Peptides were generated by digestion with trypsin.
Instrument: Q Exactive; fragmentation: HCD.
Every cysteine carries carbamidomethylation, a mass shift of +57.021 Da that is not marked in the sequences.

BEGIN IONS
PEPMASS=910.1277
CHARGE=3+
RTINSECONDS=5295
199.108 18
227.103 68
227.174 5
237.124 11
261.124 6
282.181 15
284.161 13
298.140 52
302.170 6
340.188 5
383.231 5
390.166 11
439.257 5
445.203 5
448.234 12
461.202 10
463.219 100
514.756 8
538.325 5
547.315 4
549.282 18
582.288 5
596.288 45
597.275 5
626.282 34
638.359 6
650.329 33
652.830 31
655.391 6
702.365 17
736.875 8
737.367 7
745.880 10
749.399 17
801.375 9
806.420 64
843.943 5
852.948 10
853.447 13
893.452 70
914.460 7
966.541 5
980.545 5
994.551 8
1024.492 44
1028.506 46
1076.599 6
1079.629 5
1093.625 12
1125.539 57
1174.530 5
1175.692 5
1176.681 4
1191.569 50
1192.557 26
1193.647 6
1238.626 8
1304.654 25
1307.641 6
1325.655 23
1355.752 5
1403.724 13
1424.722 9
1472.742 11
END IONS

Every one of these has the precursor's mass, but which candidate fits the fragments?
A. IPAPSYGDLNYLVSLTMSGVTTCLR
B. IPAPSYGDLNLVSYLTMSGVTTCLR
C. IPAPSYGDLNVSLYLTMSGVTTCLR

IPAPSYGDLNYLVSLTMSGVTTCLR, candidate A. Totals of matched b and y ions: 18 for A, 13 for B and 13 for C.

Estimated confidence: 0.98
Peak assignments: 282.181 is b3 | 284.161 is internal-SLT-H2O | 302.170 is internal-SLT | 448.234 is y3 | 549.282 is y4 | 650.329 is y5 | 749.399 is y6 | 801.375 is b8 | 806.420 is y7 | 893.452 is y8 | 914.460 is b9 | 1024.492 is y9 | 1028.506 is b10 | 1125.539 is y10 | 1191.569 is b11 | 1238.626 is y11 | 1304.654 is b12 | 1307.641 is y12-H2O | 1325.655 is y12 | 1403.724 is b13 | 1424.722 is y13 | 1472.742 is b14-H2O